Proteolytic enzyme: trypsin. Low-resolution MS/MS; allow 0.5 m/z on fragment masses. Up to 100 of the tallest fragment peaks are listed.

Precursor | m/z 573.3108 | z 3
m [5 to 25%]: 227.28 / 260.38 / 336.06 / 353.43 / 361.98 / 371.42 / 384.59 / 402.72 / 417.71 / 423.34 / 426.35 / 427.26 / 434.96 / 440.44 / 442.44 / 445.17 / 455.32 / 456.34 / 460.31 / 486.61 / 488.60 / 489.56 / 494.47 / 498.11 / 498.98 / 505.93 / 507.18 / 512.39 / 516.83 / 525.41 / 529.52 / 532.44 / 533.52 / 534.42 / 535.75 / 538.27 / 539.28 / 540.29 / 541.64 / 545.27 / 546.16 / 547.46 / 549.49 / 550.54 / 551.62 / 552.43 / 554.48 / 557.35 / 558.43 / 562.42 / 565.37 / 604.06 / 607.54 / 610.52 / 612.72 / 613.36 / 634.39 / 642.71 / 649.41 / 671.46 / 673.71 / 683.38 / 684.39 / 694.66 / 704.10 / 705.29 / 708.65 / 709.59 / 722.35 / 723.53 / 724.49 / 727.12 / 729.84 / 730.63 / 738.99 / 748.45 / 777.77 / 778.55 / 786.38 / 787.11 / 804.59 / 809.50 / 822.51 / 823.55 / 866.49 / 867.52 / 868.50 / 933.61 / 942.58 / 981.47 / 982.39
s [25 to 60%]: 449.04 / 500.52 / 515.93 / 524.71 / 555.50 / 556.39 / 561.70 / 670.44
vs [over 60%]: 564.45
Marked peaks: 260.38 y(2), 384.59 b(7)++, 449.04 b(8)++, 455.32 b(4), 494.47 y(4), 505.93 b(9)++, 515.93 y(9)-H2O++, 524.71 y(9)++, 538.27 b(5)-H2O, 556.39 b(5) or b(10)++, 607.54 y(5), 670.44 b(6), 671.46 b(6) isotope, 708.65 y(6) or y(13)-H2O++, 786.38 b(14)++, 822.51 y(7), 823.55 y(7) isotope
Assignment: RQAVTNPENTLYAIK (0.99)
Mods: none; Calculated monoisotopic mass: 1716.9159 Da; Mass error: -3.1 ppm; Cleavages seen: 9 of 14; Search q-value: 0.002; Precursor neutral mass: 1716.911 Da; Order taken from the database: R1-V4, T5-N6, Y12-A13